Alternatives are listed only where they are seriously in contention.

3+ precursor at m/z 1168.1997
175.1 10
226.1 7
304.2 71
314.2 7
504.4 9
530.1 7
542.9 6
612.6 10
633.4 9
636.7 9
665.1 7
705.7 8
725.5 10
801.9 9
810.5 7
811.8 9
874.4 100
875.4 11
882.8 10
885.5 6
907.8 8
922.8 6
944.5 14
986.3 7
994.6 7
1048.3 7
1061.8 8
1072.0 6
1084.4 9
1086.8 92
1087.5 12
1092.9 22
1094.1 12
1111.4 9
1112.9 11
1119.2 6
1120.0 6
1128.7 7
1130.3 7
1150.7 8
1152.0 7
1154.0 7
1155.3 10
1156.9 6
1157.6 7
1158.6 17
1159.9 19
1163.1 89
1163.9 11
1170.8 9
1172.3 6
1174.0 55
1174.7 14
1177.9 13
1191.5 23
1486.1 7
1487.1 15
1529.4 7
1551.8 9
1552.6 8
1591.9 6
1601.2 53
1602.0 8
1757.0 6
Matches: {"MDREPQITADSALVNDASSTGFSQGYEGRDER": 0.90}
Formula: C143H224N44O57S
Monoisotopic mass: 3501.5703 Da
Error: +2.0 ppm
Share of listed intensity explained: 27%
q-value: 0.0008
Protein match: Amidinotransferase (gatm, A0A1S1P0T0)
Location: 1-32
Taxon: Methylorubrum extorquens
Measured neutral mass: 3501.577 Da
Stretches of unproven order: M1-E4, P5-D10, A12-D16, A17-F22, S23-D30
Fragment matches:
ion	m/z
y16²⁺	874.4
y2	304.2
y22²⁺	1174.0
y1	175.1
y21²⁺	1130.3
b22²⁺	1154.0
y28²⁺	1486.1
b10	1157.6
b16	1757.0

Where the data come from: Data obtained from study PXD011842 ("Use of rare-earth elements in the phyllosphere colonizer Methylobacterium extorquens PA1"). The sample was taken from Methylorubrum extorquens PA1. The sample: strain: PA1; material: bacterial cells. Proteins were subjected to digestion with trypsin. Instrument used: Orbitrap Fusion. Fragmentation used: HCD. Fragment masses are of low resolution, good to about 0.5 m/z.